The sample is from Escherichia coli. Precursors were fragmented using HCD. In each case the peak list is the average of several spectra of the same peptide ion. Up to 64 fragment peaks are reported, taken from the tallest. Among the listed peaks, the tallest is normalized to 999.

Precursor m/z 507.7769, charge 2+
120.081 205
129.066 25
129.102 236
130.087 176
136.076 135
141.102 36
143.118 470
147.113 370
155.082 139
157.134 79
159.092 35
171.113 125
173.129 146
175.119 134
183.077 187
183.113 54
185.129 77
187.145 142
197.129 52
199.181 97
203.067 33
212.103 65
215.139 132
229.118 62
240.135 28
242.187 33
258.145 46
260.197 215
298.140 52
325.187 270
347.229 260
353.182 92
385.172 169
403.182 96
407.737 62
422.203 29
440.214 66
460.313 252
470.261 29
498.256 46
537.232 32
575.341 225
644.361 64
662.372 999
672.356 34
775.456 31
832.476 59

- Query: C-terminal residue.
  Lysine [K].

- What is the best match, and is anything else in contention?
  E[-18.0106]AGLSDLSLK
Confidence: very high, 99%
Close rivals: nothing close

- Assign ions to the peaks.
  int AG 129.066, y1-H2O 129.102, y1-NH3 130.087, int GL-CO 143.118, y1 147.113, a2 155.082, int GL 171.113, b2 183.077, int SD 203.067, a3 212.103, int DL 229.118, int GLS-H2O 240.135, y2-H2O 242.187, int GLS 258.145, y2 260.197, a4 325.187, y3 347.229, b4 353.182, int SDLS 403.182, y8-H2O^2 407.737, b5-H2O 422.203, b5 440.214, y4 460.313, b6-H2O 537.232, y5 575.341, y6-H2O 644.361, y6 662.372, y7 775.456, y8 832.476

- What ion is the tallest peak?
  Assignment for m/z 662.372: y6, i.e. the last 6 residues (SDLSLK), charge 1+.

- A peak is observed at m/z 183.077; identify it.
  m/z 183.077 corresponds to b2, i.e. the first 2 residues (EA), charge 1+.

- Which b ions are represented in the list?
  b2, b4 and b5.

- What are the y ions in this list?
  y1, y2, y3, y4, y5, y6, y7 and y8.